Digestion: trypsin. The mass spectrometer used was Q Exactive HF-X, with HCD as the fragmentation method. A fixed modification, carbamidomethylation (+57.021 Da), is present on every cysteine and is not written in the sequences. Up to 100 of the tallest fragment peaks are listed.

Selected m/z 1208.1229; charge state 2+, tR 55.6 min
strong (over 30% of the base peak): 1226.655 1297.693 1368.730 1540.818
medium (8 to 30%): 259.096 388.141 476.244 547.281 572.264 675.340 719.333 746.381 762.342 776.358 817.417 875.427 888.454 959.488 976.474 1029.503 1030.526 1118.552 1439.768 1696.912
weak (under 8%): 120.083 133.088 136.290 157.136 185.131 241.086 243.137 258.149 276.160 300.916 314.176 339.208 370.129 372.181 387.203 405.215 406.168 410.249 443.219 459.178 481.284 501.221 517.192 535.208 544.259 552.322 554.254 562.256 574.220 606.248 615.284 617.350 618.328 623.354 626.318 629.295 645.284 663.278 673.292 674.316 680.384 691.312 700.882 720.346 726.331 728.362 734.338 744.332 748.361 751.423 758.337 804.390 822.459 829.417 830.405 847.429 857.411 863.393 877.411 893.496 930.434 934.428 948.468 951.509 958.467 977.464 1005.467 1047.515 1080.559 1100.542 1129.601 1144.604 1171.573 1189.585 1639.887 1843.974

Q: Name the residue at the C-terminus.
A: K = lysine.

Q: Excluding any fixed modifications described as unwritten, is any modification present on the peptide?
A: Modifications to report: none.

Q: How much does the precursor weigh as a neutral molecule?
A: 2414.231 Da, calculated as (m/z − 1.00728) × 2.

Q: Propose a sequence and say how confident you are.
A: AIEEEFGVTAAAPVAAAAAGAAAEEK
Match confidence: confident

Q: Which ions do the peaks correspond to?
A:
120.083	immonium F
157.136	a2
185.131	b2
241.086	internal-EE-H2O
243.137	internal-IE
258.149	y2-H2O
259.096	internal-EE
276.160	y2
314.176	b3
339.208	internal-AAPV
370.129	internal-EEE-H2O
372.181	internal-IEE
388.141	internal-EEE
406.168	internal-EEF
443.219	b4
476.244	y4
481.284	internal-PVAAAA
535.208	internal-EEEF
547.281	y5
554.254	b5-H2O
572.264	b5
675.340	y7
719.333	b6
728.362	y8-H2O
746.381	y8
748.361	a7
776.358	b7
817.417	y9
847.429	a8
857.411	b8-H2O
875.427	b8
888.454	y10
958.467	b9-H2O
959.488	y11
976.474	b9
1029.503	b10-H2O
1030.526	y12
1047.515	b10
1100.542	b11-H2O
1118.552	b11
1129.601	y13
1171.573	b12-H2O
1189.585	b12
1226.655	y14
1297.693	y15
1368.730	y16
1439.768	y17
1540.818	y18
1639.887	y19
1696.912	y20
1843.974	y21

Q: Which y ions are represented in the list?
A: y2, y4, y5, y7, y8, y9, y10, y11, y12, y13, y14, y15, y16, y17, y18, y19, y20 and y21.

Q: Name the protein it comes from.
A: Large ribosomal subunit protein bL12 (rplL, A0A1D2L462, Brochothrix thermosphacta), residues 26 to 51.